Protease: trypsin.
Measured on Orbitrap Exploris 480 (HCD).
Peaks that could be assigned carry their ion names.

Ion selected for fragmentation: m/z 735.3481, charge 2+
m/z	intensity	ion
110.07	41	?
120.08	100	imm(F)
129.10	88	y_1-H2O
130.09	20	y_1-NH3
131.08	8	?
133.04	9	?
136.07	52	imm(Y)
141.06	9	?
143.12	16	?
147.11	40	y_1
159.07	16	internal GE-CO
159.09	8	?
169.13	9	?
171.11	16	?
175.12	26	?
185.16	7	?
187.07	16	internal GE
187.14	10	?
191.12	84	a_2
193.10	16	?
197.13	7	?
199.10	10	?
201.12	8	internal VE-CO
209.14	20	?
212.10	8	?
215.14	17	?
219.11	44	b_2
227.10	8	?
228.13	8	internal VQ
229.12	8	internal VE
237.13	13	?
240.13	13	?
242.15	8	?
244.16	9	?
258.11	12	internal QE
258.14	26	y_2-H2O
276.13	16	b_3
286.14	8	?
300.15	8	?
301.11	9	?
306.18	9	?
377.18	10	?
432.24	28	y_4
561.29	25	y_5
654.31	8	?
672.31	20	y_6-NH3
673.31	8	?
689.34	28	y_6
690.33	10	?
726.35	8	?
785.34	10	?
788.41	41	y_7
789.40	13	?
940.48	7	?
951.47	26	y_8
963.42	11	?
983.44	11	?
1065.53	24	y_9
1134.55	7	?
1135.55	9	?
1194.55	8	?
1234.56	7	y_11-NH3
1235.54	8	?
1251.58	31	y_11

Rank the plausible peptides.
#1 AFGENYVQEGVEK (99%)

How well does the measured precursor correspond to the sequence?
Against the calculated m/z of 735.3490, the error is -1.2 ppm.

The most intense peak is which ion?
Ion imm(F) is the peak at m/z 120.08: the immonium ion of phenylalanine.

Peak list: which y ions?
y1, y4, y5, y6, y7, y8, y9 and y11.

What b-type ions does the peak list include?
b2 and b3.